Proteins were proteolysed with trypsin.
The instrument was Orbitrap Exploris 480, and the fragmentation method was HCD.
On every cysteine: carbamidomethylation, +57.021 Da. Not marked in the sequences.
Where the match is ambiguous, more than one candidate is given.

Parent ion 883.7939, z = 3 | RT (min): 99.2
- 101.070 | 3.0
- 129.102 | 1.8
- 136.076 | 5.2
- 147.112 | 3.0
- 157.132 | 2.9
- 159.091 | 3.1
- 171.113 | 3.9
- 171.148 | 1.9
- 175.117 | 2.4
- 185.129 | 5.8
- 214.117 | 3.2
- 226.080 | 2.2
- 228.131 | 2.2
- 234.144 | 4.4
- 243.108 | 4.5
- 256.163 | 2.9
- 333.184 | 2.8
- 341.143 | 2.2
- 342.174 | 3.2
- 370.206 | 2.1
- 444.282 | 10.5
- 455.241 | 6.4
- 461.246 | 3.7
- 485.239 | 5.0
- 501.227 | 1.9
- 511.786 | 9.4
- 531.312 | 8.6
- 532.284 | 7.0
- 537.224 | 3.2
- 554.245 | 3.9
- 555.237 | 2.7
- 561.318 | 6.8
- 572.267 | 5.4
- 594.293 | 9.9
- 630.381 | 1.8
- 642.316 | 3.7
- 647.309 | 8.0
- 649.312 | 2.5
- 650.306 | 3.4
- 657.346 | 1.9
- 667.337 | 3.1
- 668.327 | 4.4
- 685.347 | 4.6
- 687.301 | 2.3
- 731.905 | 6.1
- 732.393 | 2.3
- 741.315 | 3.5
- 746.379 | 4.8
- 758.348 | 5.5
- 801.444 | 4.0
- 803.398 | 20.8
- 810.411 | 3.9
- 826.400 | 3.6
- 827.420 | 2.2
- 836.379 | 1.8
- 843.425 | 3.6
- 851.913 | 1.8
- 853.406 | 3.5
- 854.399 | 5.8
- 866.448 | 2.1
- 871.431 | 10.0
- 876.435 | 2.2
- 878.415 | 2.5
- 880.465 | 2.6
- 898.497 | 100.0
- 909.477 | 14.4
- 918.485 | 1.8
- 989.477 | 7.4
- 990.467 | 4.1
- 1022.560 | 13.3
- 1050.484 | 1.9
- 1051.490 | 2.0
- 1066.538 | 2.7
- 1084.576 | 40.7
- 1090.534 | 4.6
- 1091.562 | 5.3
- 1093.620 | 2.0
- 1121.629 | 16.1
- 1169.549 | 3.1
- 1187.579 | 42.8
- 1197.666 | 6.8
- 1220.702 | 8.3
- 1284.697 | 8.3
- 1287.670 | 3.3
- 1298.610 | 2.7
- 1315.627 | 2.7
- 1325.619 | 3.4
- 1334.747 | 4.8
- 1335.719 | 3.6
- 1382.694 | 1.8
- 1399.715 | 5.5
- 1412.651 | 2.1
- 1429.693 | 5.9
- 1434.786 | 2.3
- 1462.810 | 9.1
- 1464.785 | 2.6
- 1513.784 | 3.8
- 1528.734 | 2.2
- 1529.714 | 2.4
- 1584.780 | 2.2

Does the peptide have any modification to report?
No reportable modification.

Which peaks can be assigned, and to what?
175.12 = y(1)+, 333.18 = y(3)+, 461.25 = y(5)+, 532.28 = y(6)+, 647.31 = y(7)+, 746.38 = y(8)+, 803.40 = y(9)+, 989.48 = y(10)+, 1090.53 = y(11)+, 1187.58 = y(12)+, 594.29 = y(12)++, 1315.63 = y(13)+, 1429.69 = y(14)+, 1528.73 = y(15)+, 642.32 = b(5)+, 810.41 = b(7)+, 909.48 = b(8)+, 455.24 = b(8)++, 1022.56 = b(9)+, 511.79 = b(9)++, 1121.63 = b(10)+, 561.32 = b(10)++, 1220.70 = b(11)+, 1334.75 = b(12)+, 1462.81 = b(13)+, 731.91 = b(13)++, 1298.61 = y(13)-NH3+, 649.31 = y(13)-H2O++, 1412.65 = y(14)-NH3+, 342.17 = internal VNQ, 101.07 = imm. Q, 159.09 = imm. W

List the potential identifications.
  ELDRQPAVLVVNQPTWGVDAGAASR: 98%

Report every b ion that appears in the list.
b5, b7, b8, b9, b10, b11, b12 and b13.